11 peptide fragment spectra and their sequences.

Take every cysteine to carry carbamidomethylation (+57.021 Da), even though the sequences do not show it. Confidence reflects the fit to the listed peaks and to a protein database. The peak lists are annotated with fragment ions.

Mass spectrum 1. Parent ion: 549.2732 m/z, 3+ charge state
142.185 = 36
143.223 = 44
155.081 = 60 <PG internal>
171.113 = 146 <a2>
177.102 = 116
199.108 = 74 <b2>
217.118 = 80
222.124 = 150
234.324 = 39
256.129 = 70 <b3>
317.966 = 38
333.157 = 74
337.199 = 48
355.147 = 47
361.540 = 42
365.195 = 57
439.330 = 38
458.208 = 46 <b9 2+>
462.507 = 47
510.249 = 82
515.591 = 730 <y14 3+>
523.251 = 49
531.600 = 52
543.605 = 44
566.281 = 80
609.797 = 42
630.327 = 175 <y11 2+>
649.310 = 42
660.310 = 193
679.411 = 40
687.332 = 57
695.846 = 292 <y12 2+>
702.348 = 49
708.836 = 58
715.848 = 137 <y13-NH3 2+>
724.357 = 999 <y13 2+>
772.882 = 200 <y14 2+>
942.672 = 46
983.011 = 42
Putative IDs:
1) TPGMGSRNNTPRETK (high, 90%)

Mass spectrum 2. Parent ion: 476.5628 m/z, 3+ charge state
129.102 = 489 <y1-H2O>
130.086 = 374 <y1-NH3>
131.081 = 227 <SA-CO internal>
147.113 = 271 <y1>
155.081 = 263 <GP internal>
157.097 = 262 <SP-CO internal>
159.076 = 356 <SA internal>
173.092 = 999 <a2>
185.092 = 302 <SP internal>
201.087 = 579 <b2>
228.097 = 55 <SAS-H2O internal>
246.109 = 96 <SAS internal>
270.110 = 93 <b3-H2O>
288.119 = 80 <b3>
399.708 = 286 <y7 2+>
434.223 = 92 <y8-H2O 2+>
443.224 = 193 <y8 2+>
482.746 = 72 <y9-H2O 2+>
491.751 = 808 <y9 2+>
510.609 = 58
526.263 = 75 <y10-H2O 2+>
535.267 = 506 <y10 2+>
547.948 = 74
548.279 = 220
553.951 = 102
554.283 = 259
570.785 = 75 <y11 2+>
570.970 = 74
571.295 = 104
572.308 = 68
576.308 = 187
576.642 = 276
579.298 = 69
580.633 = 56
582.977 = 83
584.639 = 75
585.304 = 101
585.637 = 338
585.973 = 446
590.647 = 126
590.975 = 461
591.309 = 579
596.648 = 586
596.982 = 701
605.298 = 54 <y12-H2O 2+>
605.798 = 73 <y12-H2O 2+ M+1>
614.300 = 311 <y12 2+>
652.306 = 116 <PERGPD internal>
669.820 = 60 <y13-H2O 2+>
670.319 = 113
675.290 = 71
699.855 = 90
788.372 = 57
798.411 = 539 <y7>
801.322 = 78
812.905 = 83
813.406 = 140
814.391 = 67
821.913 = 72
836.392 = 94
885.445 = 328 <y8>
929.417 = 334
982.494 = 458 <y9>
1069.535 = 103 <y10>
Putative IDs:
1) AESASPSPERGPDK (very high, 99%)

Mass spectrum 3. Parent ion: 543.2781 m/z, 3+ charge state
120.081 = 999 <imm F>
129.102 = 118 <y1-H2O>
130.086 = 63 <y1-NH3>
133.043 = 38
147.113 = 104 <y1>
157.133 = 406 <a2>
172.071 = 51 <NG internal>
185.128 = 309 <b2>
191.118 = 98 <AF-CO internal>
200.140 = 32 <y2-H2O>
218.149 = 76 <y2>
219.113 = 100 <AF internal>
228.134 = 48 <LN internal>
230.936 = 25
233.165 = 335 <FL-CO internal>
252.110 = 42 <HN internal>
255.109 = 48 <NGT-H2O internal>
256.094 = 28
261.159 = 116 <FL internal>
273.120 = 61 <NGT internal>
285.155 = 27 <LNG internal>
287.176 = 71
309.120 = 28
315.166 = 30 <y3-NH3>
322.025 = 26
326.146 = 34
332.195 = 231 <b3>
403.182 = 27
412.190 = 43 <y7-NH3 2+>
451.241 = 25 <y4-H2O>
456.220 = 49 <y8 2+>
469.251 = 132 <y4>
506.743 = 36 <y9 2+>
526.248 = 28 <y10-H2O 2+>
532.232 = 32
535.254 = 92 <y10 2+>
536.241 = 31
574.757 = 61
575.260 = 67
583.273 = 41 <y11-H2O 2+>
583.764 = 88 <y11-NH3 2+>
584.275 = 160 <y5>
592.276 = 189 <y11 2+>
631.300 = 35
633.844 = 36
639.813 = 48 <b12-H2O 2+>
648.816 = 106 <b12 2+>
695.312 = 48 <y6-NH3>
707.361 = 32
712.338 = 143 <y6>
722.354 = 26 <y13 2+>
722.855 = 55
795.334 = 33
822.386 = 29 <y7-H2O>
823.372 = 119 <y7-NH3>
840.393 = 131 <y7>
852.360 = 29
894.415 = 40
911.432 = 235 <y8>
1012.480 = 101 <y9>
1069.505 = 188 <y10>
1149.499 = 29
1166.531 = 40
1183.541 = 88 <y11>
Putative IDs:
1) LAFLNGTAQQDHNAK (very high, 99%)

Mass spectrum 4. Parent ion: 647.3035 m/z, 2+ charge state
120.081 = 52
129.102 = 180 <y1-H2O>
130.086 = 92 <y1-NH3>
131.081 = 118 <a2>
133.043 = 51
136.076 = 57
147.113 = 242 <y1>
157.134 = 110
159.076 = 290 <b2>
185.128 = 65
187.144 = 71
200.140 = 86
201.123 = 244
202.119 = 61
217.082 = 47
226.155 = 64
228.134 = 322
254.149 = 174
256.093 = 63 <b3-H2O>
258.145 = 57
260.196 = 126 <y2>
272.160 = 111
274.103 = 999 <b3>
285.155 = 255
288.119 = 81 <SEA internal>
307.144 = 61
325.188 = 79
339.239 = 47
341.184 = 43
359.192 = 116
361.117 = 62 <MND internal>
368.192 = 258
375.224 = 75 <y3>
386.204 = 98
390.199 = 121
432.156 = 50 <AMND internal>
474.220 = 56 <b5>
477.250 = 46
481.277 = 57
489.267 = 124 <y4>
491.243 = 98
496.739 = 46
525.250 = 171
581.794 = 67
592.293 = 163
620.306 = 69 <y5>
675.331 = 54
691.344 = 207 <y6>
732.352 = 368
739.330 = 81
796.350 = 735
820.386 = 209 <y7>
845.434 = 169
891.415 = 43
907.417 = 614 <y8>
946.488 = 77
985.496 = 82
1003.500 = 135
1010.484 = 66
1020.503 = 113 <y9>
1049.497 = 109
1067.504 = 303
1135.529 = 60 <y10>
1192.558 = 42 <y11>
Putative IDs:
1) TGDISEAMNDLK (very high, 99%)

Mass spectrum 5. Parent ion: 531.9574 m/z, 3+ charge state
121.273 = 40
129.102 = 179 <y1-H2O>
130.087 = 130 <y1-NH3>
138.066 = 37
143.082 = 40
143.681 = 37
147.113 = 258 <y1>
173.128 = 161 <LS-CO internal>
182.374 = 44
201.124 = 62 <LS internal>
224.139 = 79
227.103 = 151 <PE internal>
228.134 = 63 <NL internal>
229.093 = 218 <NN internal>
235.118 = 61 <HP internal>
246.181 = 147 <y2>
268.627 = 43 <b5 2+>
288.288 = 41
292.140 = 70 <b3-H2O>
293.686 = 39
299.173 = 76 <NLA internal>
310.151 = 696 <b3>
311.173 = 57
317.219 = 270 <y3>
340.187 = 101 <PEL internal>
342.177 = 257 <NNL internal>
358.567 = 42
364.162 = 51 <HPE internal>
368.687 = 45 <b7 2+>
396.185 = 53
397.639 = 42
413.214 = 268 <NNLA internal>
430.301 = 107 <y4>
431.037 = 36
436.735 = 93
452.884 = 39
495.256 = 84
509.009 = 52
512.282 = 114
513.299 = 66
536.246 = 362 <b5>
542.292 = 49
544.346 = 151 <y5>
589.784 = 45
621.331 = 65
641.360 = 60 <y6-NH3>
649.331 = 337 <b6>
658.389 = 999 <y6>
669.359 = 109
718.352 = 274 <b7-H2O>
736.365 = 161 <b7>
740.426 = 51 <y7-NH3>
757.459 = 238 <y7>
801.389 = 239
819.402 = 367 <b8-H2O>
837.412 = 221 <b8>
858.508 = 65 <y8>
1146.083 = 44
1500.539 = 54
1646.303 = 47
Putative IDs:
1) TAHPELSTVNNLAVK (very high, 99%)

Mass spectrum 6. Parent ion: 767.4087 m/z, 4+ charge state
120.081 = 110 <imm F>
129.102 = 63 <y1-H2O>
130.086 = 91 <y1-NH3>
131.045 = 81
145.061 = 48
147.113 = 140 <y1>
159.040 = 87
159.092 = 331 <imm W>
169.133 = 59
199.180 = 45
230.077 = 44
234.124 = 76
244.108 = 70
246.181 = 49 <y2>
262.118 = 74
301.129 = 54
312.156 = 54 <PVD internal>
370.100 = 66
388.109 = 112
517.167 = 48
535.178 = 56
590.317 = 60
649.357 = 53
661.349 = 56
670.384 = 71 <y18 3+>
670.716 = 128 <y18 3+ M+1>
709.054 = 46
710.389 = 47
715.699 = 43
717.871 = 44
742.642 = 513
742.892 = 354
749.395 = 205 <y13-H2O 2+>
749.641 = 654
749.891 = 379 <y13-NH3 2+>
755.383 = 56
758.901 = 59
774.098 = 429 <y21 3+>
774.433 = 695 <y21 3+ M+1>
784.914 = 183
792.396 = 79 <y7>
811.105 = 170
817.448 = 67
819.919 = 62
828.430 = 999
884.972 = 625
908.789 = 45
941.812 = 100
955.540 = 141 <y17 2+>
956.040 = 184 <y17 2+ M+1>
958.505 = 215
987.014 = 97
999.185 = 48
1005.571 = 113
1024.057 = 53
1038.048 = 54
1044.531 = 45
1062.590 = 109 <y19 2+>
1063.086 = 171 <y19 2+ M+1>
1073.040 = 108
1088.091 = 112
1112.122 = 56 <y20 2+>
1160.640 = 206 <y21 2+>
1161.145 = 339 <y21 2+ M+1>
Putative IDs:
1) IGWNFEPVDVPIALVRRPSQCSEGLVK (high, 90%)

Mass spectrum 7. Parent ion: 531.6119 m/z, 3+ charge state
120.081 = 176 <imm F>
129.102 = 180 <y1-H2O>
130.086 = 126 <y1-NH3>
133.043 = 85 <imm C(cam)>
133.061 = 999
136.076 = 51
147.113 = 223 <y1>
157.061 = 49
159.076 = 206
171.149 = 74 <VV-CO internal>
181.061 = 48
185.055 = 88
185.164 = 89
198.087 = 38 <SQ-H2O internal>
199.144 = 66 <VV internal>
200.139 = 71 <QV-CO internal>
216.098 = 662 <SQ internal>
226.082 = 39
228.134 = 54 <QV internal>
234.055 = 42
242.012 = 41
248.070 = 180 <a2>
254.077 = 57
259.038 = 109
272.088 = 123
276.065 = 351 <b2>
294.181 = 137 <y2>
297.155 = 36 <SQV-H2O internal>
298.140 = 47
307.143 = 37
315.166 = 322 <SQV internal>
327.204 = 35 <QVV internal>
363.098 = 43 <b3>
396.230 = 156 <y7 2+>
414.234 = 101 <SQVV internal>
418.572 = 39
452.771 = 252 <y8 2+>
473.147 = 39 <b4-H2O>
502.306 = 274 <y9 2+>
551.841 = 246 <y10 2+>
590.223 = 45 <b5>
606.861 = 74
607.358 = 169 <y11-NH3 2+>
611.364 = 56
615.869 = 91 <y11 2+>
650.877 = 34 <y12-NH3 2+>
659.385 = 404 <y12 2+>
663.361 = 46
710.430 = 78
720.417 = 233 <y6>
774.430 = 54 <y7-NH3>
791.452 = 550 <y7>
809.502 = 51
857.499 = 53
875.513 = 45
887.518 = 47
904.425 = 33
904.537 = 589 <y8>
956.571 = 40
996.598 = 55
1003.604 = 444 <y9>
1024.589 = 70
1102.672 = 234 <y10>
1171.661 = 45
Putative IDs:
1) DCSQVVIAGRNVFK (very high, 99%)

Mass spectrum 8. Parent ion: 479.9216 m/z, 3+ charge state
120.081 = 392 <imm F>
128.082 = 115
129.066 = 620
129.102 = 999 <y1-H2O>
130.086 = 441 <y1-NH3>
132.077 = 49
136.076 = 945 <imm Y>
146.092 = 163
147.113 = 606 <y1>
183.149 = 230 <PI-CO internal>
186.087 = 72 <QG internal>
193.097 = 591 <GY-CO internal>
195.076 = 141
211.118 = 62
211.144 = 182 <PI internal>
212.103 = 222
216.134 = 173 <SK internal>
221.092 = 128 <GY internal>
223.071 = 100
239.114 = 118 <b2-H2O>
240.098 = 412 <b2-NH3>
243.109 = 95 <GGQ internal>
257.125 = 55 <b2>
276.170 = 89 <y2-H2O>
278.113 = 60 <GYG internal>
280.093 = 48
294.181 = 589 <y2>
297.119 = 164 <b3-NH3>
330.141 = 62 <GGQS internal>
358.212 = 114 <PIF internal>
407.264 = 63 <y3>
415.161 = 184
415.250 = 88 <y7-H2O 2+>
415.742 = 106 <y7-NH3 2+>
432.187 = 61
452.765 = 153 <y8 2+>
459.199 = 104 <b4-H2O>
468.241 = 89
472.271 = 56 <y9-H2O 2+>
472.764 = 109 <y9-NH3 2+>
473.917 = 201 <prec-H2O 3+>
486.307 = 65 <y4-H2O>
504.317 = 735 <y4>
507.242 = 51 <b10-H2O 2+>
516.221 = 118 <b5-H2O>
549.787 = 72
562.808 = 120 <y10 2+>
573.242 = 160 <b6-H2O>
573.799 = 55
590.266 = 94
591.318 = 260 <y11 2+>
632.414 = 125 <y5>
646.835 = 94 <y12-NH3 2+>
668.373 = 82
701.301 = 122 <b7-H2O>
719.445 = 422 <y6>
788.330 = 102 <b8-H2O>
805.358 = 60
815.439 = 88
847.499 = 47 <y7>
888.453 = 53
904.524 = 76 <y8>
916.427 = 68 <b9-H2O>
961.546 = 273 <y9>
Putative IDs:
1) QQGYGGQSKPIFK (very high, 99%)

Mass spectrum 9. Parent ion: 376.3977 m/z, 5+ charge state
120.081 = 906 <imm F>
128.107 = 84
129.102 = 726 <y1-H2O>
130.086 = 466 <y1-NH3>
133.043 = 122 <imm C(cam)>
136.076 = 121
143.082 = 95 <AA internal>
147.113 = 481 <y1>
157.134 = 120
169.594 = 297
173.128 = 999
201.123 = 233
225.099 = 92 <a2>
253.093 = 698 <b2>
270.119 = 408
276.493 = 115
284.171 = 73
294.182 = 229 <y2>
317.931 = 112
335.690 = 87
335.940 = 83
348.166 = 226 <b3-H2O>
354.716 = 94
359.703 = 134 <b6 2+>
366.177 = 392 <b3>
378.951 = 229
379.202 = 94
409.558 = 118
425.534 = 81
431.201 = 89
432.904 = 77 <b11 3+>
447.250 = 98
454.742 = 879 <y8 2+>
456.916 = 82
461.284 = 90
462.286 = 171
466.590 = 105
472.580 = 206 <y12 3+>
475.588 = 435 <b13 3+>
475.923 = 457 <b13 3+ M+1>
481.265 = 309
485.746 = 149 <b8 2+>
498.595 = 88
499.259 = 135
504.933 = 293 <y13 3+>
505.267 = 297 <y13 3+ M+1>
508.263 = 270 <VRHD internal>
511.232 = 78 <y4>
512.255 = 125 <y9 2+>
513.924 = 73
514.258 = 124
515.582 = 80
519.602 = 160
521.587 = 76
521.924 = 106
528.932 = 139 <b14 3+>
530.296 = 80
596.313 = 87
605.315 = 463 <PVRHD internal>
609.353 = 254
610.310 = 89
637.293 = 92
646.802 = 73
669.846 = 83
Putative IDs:
1) HDIPVRHDVRAAGCFK (very high, 99%)

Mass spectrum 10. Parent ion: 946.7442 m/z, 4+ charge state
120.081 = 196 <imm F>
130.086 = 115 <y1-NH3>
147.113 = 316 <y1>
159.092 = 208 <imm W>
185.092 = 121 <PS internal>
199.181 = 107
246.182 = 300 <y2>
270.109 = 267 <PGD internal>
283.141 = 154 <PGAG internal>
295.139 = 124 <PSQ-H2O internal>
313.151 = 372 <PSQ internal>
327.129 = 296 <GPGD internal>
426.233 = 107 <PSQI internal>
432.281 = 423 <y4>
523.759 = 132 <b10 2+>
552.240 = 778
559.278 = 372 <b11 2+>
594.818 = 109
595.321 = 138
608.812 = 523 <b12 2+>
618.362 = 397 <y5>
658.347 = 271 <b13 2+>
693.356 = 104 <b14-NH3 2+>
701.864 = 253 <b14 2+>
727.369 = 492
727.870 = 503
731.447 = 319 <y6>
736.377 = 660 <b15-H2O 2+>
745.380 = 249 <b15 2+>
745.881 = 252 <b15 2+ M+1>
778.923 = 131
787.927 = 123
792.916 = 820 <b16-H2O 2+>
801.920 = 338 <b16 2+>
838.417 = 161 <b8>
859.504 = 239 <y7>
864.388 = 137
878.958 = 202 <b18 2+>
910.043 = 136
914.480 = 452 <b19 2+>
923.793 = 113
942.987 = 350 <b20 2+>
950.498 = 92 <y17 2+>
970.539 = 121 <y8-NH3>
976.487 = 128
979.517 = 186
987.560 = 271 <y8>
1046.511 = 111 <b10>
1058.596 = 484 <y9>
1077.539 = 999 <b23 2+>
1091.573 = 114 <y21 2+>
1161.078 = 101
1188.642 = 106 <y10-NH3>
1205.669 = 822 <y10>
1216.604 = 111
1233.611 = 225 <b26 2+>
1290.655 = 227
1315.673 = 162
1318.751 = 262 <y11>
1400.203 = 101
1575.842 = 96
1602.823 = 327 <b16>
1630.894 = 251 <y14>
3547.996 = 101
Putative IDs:
1) LESSGARHHAAVVSSLPGAGPGDPSQIFAQQLWSVVK (very high, 99%)

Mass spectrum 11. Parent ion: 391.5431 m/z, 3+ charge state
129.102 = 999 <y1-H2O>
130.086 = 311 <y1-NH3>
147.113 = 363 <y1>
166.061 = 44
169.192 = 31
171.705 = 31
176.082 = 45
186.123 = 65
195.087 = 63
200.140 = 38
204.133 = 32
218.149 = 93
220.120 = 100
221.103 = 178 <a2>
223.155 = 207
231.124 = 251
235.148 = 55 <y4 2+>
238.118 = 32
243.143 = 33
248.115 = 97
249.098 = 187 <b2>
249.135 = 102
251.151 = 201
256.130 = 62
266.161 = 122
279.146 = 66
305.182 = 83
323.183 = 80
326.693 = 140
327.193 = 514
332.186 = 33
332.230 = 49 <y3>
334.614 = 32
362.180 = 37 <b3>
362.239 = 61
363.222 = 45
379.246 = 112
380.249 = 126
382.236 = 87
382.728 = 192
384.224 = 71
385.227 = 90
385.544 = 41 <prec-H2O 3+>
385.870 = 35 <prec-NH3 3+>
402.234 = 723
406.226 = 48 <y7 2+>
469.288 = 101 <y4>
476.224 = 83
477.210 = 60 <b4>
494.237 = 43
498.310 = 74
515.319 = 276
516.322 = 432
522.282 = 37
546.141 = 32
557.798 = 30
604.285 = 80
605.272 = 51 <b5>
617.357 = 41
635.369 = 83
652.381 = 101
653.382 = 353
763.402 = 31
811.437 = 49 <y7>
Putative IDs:
1) [-17.0265]-QHIDQVHGKK (very high, 99%)

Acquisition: Derived from Trichoplusia ni. Recorded for this sample: strain: High Five cells; material: purified recombinant human UBR4/KCMF1/CALM1 complex with copurified insect proteins; extract: HisTrap affinity and size-exclusion purification. Protein cleavage by trypsin. Peptides were fragmented with HCD and the spectra were recorded on Orbitrap Exploris 480.